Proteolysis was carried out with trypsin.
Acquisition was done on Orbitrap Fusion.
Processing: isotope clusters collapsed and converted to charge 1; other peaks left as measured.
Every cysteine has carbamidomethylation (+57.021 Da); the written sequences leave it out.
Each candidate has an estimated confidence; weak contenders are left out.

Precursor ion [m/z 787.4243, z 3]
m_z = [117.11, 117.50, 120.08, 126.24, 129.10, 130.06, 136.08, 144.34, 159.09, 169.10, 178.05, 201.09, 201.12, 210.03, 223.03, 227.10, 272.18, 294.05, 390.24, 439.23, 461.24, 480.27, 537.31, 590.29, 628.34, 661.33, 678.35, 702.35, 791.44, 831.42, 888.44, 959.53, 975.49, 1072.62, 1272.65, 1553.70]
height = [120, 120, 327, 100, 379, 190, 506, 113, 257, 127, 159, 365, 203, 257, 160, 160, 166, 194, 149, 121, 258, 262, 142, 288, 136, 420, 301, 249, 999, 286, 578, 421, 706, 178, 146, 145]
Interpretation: AVHEQLLPAIAELSGGLAEQSAR (0.90)
Share of listed intensity explained: 57%; Bond coverage: 10 of 22; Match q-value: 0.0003; Observed mass: 2359.251 Da
Identified fragments: 461.24: y4 | 590.29: y5 | 661.33: y6 | 831.42: y8 | 888.44: y9 | 975.49: y10 | 678.35: b6 | 791.44: b7 | 959.53: b9 | 480.27: b9++ | 1072.62: b10 | 628.34: b12-NH3++ | 169.10: PA internal | 201.09: AE internal | 201.12: LS internal